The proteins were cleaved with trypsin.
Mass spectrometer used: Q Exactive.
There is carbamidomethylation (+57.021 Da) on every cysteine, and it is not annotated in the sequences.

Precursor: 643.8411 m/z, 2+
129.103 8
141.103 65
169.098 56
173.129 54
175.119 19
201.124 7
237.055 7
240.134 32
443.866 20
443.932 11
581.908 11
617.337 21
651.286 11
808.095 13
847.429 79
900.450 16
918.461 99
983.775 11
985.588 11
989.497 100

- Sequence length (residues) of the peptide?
  It has 13 residues.

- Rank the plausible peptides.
  1. SLPAATENSAAVR, firm

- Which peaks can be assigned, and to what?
  - 141.103: internal PA-CO
- 169.098: internal PA
- 173.129: a2
- 175.119: y1
- 201.124: b2
- 240.134: internal PAA
- 617.337: y6
- 847.429: y8
- 900.450: y9-H2O
- 918.461: y9
- 989.497: y10

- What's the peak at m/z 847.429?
  The peak at m/z 847.429 comes from y8, that is, the last 8 residues (TENSAAVR), charge 1+.